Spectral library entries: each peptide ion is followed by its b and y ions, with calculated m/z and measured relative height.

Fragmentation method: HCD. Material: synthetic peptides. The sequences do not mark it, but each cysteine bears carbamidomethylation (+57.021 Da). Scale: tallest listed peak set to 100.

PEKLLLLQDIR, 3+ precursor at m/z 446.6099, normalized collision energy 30
```
- 175.119 (14) (y1),
- 227.103 (8) (b2),
- 266.148 (2) (y4++),
- 288.203 (100) (y2),
- 291.186 (4) (b5++),
- 322.690 (5) (y5++),
- 347.729 (7) (b6++),
- 355.198 (9) (b3),
- 403.230 (25) (y3),
- 468.282 (17) (b4),
- 525.813 (3) (b9++),
- 531.289 (74) (y4),
- 556.364 (2) (y9++),
- 581.366 (20) (b5),
- 620.885 (2) (y10++),
- 644.373 (52) (y5),
- 694.450 (27) (b6),
- 757.457 (13) (y6),
- 807.534 (4) (b7),
- 870.541 (4) (y7),
- 983.625 (2) (y8)
```

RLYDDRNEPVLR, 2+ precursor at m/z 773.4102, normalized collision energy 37
```
- 175.119 (85) (y1),
- 270.192 (7) (b2),
- 288.203 (9) (y2),
- 433.256 (8) (b3),
- 442.259 (10) (y7++),
- 484.324 (100) (y4),
- 499.773 (15) (y8++),
- 531.752 (17) (b8++),
- 548.283 (94) (b4),
- 580.278 (9) (b9++),
- 613.367 (14) (y5),
- 663.310 (75) (b5),
- 686.354 (34) (b11++),
- 695.360 (76) (y11++),
- 727.410 (36) (y6),
- 883.511 (24) (y7),
- 933.454 (8) (b7),
- 998.538 (17) (y8),
- 1371.702 (8) (b11),
- 1389.712 (10) (y11)
```

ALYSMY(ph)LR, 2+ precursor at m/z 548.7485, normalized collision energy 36
```
- 175.119 (18) (y1),
- 185.128 (21) (b2),
- 288.203 (5) (y2),
- 331.640 (2) (y4++),
- 531.233 (17) (y3),
- 662.273 (35) (y4),
- 749.305 (100) (y5),
- 912.369 (62) (y6)
```

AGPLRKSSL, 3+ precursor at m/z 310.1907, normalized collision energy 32
```
- 129.066 (52) (b2),
- 132.102 (58) (y1),
- 219.134 (41) (y2),
- 312.203 (17) (b6++),
- 352.227 (6) (y6++),
- 400.753 (40) (y7++),
- 429.264 (34) (y8++),
- 434.261 (16) (y4),
- 590.362 (83) (y5),
- 623.399 (7) (b6),
- 703.446 (100) (y6)
```

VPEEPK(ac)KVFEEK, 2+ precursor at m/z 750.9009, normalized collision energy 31
```
- 147.113 (5) (y1),
- 197.128 (8) (b2),
- 276.155 (11) (y2),
- 326.171 (7) (b3),
- 405.198 (3) (y3),
- 455.214 (10) (b4),
- 523.798 (14) (y8++),
- 552.266 (9) (y4),
- 588.319 (5) (y9++),
- 651.335 (7) (y5),
- 652.840 (5) (y10++),
- 677.848 (2) (b11++),
- 701.367 (100) (y11++),
- 722.372 (3) (b6),
- 779.430 (6) (y6),
- 850.467 (3) (b7),
- 949.535 (6) (y7),
- 1046.588 (46) (y8),
- 1096.604 (2) (b9),
- 1175.631 (11) (y9),
- 1225.646 (4) (b10),
- 1304.673 (12) (y10),
- 1354.689 (1) (b11),
- 1401.726 (3) (y11)
```

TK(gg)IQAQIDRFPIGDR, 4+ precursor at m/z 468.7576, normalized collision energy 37
```
- 175.119 (91) (y1),
- 293.171 (4) (b4++),
- 344.193 (35) (b2),
- 347.167 (51) (y3),
- 430.741 (61) (y7++),
- 457.277 (29) (b3),
- 460.251 (20) (y4),
- 488.254 (51) (y8++),
- 544.796 (100) (y9++),
- 557.304 (51) (y5),
- 585.336 (18) (b4),
- 608.825 (36) (y10++),
- 644.344 (39) (y11++),
- 656.373 (8) (b5),
- 704.373 (33) (y6),
- 708.373 (11) (y12++),
- 764.915 (8) (y13++)
```

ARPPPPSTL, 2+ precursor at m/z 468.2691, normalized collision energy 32
```
- 132.102 (21) (y1),
- 211.629 (75) (b4++),
- 228.146 (44) (b2),
- 233.150 (38) (y2),
- 260.156 (52) (b5++),
- 308.682 (5) (b6++),
- 325.198 (100) (b3),
- 352.198 (3) (b7++),
- 402.722 (2) (b8++),
- 417.234 (4) (y4),
- 422.251 (29) (b4),
- 514.287 (12) (y5),
- 519.304 (11) (b5),
- 611.340 (3) (y6),
- 703.389 (39) (b7),
- 708.393 (3) (y7),
- 804.436 (18) (b8)
```

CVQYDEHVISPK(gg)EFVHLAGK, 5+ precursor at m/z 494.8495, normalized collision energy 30
```
- 147.113 (52) (y1),
- 194.631 (8) (y4++),
- 204.134 (61) (y2),
- 260.106 (89) (b2),
- 263.161 (42) (y5++),
- 275.171 (72) (y3),
- 312.695 (17) (y6++),
- 386.229 (40) (y7++),
- 388.165 (46) (b3),
- 388.255 (77) (y4),
- 413.900 (96) (y10+++),
- 442.910 (10) (y11+++),
- 450.751 (44) (y8++),
- 466.682 (53) (b7++),
- 516.216 (30) (b8++),
- 525.314 (80) (y5),
- 571.819 (17) (y9++),
- 616.274 (29) (b10++),
- 620.346 (100) (y10++),
- 624.383 (37) (y6),
- 640.671 (17) (y16+++),
- 663.862 (55) (y11++),
- 695.025 (20) (y17+++),
- 771.451 (33) (y7),
- 900.494 (30) (y8),
- 932.357 (14) (b7)
```

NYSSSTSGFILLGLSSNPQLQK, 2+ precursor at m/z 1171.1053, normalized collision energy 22
```
- 613.367 (45) (y5),
- 727.410 (9) (y6),
- 814.442 (18) (y7),
- 901.474 (55) (y8),
- 931.379 (9) (b9),
- 1044.463 (18) (b10),
- 1071.579 (100) (y10),
- 1157.547 (18) (b11),
- 1184.663 (45) (y11),
- 1270.631 (36) (b12),
- 1297.747 (55) (y12),
- 1410.832 (18) (y13)
```

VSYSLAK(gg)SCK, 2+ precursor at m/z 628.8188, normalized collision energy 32
```
- 147.113 (12) (y1),
- 187.108 (26) (b2),
- 307.143 (11) (y2),
- 354.179 (2) (y5++),
- 394.175 (33) (y3),
- 410.721 (6) (y6++),
- 437.203 (6) (b4),
- 454.237 (7) (y7++),
- 535.769 (15) (y8++),
- 579.285 (10) (y9++),
- 636.313 (39) (y4),
- 707.350 (87) (y5),
- 820.435 (52) (y6),
- 907.467 (100) (y7),
- 1070.530 (49) (y8),
- 1157.562 (39) (y9)
```

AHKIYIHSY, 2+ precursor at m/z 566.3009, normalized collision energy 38
```
- 182.081 (16) (y1),
- 209.103 (100) (b2),
- 269.113 (15) (y2),
- 337.198 (6) (b3),
- 406.172 (35) (y3),
- 432.248 (5) (b7++),
- 450.282 (8) (b4),
- 462.253 (1) (y7++),
- 475.764 (1) (b8++),
- 519.256 (5) (y4),
- 530.782 (3) (y8++),
- 613.346 (6) (b5),
- 682.320 (7) (y5),
- 726.430 (3) (b6),
- 795.404 (8) (y6),
- 923.499 (9) (y7)
```